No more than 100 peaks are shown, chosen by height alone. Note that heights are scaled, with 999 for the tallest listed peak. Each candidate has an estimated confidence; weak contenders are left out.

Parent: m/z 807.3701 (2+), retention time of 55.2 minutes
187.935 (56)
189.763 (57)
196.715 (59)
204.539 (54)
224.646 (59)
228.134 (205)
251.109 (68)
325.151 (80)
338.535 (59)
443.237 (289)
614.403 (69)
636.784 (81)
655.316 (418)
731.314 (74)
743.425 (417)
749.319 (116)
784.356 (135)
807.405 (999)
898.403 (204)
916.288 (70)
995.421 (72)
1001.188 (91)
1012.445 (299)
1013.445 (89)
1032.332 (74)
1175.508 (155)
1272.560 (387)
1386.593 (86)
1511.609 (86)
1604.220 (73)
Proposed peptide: LNNPYNNEPDNGPR [very high]
Elemental formula: C67H100N22O25
Monoisotopic mass: 1612.7230 Da
Precursor mass error: +1.6 ppm
Backbone bonds with an ion: 8 of 13
Source protein: ATP-dependent zinc metalloprotease FtsH (ftsH-1, Q8KG41)
Protein positions: 8-21
Species: Chlorobaculum tepidum
Stretches of unproven order: L1-N2, P9-D10, N11-R14
Assigned peaks: 443.237 [y4], 655.316 [y6], 784.356 [y7], 898.403 [y8], 1012.445 [y9], 1175.508 [y10], 1272.560 [y11], 636.784 [y11(2+)], 1386.593 [y12], 228.134 [b2], 995.421 [y9-NH3], 325.151 [b3-NH3], 1013.445 [y9+i]

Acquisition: This sample is of Chlorobaculum tepidum TLS origin. Recorded for this sample: material: whole cell lysate; time: 40 hours post incubation. Digested with trypsin. Fragmentation technique: HCD.